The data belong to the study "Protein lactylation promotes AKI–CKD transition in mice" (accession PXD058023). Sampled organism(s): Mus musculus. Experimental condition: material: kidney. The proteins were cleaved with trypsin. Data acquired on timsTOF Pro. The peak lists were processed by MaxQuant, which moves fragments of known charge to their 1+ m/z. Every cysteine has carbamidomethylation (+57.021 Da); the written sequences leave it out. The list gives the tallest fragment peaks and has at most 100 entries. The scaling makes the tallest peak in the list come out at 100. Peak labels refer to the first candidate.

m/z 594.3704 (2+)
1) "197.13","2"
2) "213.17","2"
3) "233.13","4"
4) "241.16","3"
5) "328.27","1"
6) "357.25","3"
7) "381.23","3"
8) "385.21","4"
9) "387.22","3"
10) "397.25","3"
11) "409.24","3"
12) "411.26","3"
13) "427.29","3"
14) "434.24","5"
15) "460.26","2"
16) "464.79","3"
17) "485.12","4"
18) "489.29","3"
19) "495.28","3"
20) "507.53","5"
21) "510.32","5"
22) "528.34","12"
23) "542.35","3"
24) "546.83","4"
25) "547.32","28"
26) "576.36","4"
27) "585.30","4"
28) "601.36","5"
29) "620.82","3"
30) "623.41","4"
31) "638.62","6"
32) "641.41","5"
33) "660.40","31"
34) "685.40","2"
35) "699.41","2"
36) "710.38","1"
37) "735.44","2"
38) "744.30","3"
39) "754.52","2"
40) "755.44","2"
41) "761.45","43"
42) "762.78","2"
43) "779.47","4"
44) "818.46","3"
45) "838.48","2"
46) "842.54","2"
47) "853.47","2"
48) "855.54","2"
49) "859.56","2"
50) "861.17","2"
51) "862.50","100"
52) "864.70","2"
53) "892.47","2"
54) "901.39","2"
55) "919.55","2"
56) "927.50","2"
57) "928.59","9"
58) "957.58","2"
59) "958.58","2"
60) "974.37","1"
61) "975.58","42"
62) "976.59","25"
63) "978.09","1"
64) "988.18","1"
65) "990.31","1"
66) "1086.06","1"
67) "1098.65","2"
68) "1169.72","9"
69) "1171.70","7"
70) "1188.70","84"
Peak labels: y5 547.32 | y6 660.40 | y7 761.45 | y7^2 381.23 | y8 862.50 | y9 975.58 | b4 427.29 | b5 528.34 | b6 641.41 | b7 754.52 | b8 855.54 | y9-H2O 957.58 | y9-NH3 958.58 | b5-H2O 510.32 | b6-H2O 623.41
Best hit: VLITTLITASR
Probability: 0.99
Mods: none
Calculated mass: 1186.7285 Da
Error: -1.9 ppm
Intensity explained: 51%
Cleavages seen: 7 of 10
Order taken from the database: V1-L2, A9-R11